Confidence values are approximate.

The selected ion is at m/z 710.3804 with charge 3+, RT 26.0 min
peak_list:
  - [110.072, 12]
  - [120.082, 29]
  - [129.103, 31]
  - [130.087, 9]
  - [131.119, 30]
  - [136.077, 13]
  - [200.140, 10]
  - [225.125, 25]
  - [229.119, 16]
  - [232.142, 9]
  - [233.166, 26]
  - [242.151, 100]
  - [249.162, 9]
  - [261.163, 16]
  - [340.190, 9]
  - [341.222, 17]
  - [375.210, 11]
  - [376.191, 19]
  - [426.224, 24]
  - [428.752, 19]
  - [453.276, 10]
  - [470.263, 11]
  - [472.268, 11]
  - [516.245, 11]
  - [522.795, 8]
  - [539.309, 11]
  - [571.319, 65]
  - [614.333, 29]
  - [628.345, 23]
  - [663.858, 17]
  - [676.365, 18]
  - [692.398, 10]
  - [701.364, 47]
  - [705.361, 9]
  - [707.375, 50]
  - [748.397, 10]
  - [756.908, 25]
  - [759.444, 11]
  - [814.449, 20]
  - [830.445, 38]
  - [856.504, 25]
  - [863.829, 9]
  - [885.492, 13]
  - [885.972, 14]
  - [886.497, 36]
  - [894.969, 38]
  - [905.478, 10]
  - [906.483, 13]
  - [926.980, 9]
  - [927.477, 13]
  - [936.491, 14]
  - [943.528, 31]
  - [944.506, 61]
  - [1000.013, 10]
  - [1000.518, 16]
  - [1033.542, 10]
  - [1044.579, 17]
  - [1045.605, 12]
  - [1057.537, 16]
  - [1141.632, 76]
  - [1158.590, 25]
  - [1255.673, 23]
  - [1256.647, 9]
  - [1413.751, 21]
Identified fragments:
242.151 → b2+
1141.632 → y11+
571.319 → y11++
944.506 → y18++
707.375 → y14++
894.969 → y17++
830.445 → y16++
886.497 → y8+
943.528 → y9+
120.082 → Imm-F
225.125 → b2-NH3+
756.908 → y15++
426.224 → y4+
628.345 → y12++
1255.673 → y12+
1413.751 → y14+
376.191 → int(VEF)
676.365 → y6+
341.222 → b3+
663.858 → y13++
1044.579 → y10+
1000.518 → y19-NH3++ isotope
229.119 → int(VE)
110.072 → Imm-H
539.309 → y5+
472.268 → y9++
470.263 → b4+
1000.013 → y19-NH3++
748.397 → y15-NH3++
232.142 → y2+
522.795 → y10++
Assignment: IQVEFVSANPTGPLHIGHGR 90%
PTMs: none
Calculated monoisotopic mass: 2128.1178 Da
Mass error: +0.8 ppm
Matched intensity: 63%
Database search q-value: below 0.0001
Protein: Arginine--tRNA ligase (argS, A0A4P6HNX3)
Neutral mass: 2128.119 Da
Stretches of unproven order: I1-Q2, P13-L14, G17-H18, G19-R20

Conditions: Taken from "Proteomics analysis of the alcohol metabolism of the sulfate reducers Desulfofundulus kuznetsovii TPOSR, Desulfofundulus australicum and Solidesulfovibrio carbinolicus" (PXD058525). Mid-exponential cells pelleted, sonicated, reduced (DTT), urea-denatured, acrylamide-alkylated, protein aggregation capture on magnetic beads, on-bead trypsin digestion, C8 cleanup; label-free nLC-MS/MS on Orbitrap Exploris 480. Conditions of this sample: material: cells; genotype: wild type; treatment: electron donor: ethanol; dose: 20 mM; medium: sulfate basal medium with cobalt and vitamin B12; time: mid-exponential phase. Cleaved with trypsin. Mass spectrometer Orbitrap Exploris 480, fragmentation HCD.